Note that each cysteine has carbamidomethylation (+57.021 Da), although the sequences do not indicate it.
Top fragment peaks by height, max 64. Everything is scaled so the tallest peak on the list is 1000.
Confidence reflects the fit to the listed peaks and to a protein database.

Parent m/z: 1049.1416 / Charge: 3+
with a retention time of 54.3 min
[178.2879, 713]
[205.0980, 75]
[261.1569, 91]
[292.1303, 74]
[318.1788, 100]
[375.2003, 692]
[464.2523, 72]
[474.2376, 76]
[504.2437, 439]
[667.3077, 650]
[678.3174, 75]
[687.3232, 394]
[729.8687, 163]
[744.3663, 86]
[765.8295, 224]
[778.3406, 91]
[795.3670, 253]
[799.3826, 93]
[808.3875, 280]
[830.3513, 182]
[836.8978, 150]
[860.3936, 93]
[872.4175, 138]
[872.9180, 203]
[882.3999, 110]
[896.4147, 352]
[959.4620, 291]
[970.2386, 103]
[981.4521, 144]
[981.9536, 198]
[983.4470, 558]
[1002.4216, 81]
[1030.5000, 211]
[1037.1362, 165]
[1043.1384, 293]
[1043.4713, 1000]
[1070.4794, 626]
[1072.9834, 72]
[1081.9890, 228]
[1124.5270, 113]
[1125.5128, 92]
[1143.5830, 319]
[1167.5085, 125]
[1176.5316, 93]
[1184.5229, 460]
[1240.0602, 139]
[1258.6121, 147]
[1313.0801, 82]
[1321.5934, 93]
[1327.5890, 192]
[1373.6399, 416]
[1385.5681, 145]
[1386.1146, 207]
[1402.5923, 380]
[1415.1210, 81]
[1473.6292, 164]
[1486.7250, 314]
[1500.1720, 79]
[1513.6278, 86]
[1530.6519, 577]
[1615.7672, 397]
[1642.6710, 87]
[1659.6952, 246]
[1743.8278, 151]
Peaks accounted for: 261.1569 -> y2, 318.1788 -> y3, 375.2003 -> y4, 504.2437 -> y5, 667.3077 -> y6, 795.3670 -> y7, 896.4147 -> y8, 983.4470 -> y9, 1070.4794 -> y10, 1184.5229 -> y11, 1402.5923 -> y12, 1473.6292 -> y13, 1530.6519 -> y14, 765.8295 -> y14++, 1659.6952 -> y15, 830.3513 -> y15++, 1327.5890 -> y25++, 205.0980 -> b2, 292.1303 -> b3, 860.3936 -> b9, 959.4620 -> b10, 1030.5000 -> b11, 1143.5830 -> b12, 1258.6121 -> b13, 1373.6399 -> b14, 687.3232 -> b14++, 1486.7250 -> b15, 1615.7672 -> b16, 808.3875 -> b16++, 836.8978 -> b17++, 1743.8278 -> b18, 872.4175 -> b18++, 981.4521 -> b19++, 1081.9890 -> b21++, 1125.5128 -> b22++, 1240.0602 -> b24++, 1321.5934 -> b25++, 1386.1146 -> b26++, 778.3406 -> y7-NH3, 1385.5681 -> y12-NH3, 1513.6278 -> y14-NH3, 1642.6710 -> y15-NH3, 474.2376 -> b5-H2O, 678.3174 -> b14-H2O++, 799.3826 -> b16-H2O++, 1072.9834 -> b21-H2O++, 1313.0801 -> b25-NH3++, 1043.1384 -> precursor-H2O+++, 1043.4713 -> precursor-NH3+++, 872.9180 -> b18++ M+1, 981.9536 -> b19++ M+1
Suggested sequence: FGSSISGSHVAIDDIEGAW(diox)NSSTQYEGGNK
Match confidence: fairly high, 90%
Modifications: dioxidation on W19 | Molecular formula: C133H197N37O52 | Monoisotopic mass: 3144.3908 Da | Matched intensity: 87% | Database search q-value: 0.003 | Protein's organism: Escherichia coli | Measured neutral mass: 3144.403 Da | Order not shown by the fragments: F1-G2, S4-I5, S6-H9, N29-K30

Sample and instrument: The origin of the sample is Escherichia coli. The sample: fraction: peptide SEC fraction 7. Digestion enzyme: trypsin. Spectra from Orbitrap Fusion Lumos, fragmentation method HCD.